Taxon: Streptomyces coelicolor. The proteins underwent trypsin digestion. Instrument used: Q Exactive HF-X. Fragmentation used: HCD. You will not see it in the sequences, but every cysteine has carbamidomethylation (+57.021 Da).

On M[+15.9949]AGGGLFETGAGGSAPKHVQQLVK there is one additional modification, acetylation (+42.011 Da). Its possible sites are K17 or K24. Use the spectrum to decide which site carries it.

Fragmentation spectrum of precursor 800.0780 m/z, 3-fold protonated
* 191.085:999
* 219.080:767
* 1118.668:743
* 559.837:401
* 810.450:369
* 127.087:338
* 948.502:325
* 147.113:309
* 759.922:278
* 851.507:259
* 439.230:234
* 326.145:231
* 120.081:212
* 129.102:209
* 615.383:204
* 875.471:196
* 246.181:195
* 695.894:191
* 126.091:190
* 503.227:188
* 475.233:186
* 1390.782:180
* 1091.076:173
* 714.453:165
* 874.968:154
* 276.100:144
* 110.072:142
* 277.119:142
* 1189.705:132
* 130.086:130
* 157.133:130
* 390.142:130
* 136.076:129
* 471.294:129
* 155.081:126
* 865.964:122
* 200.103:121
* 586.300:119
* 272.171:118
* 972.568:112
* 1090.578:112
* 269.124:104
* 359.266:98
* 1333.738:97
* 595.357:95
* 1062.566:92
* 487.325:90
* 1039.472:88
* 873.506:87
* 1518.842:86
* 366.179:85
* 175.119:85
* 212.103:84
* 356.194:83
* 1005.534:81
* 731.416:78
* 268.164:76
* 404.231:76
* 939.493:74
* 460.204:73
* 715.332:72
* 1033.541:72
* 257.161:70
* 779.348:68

Assigned site K17: M[+15.9949]AGGGLFETGAGGSAPK[+42.0106]HVQQLVK. Supporting ion data: y_1 at 147.113, y_5 at 615.383 and y_7 at 851.507. Fit: K17, not K24.

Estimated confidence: 0.99
Marked peaks:
| m/z | ion |
|---|---|
| 147.113 | y_1 |
| 246.181 | y_2 |
| 359.266 | y_3 |
| 487.325 | y_4 |
| 615.383 | y_5 |
| 714.453 | y_6 |
| 851.507 | y_7 |
| 1118.668 | y_9 |
| 559.837 | y_9^2 |
| 1189.705 | y_10 |
| 595.357 | y_10^2 |
| 1390.782 | y_13 |
| 695.894 | y_13^2 |
| 731.416 | y_14^2 |
| 1518.842 | y_15 |
| 759.922 | y_15^2 |
| 810.450 | y_16^2 |
| 874.968 | y_17^2 |
| 948.502 | y_18^2 |
| 1033.541 | y_20^2 |
| 1090.578 | y_22^2 |
| 219.080 | b_2 |
| 276.100 | b_3 |
| 390.142 | b_5 |
| 503.227 | b_6 |
| 779.348 | b_8 |
| 129.102 | y_1-H2O |
| 130.086 | y_1-NH3 |
| 865.964 | y_17-H2O^2 |
| 939.493 | y_18-H2O^2 |
| 155.081 | b_2-CH4SO |
| 212.103 | b_3-CH4SO |
| 269.124 | b_4-CH4SO |
| 326.145 | b_5-CH4SO |
| 439.230 | b_6-CH4SO |
| 586.300 | b_7-CH4SO |
| 191.085 | a_2 |
| 475.233 | a_6 |
| 268.164 | internal PK[+42.0106] |
| 277.119 | internal FE |
| 356.194 | internal VQQ |
| 110.072 | imm H |
| 120.081 | imm F |
| 126.091 | imm K(ac)-NH3 |
| 875.471 | y_17^2+i |
| 1091.076 | y_22^2+i |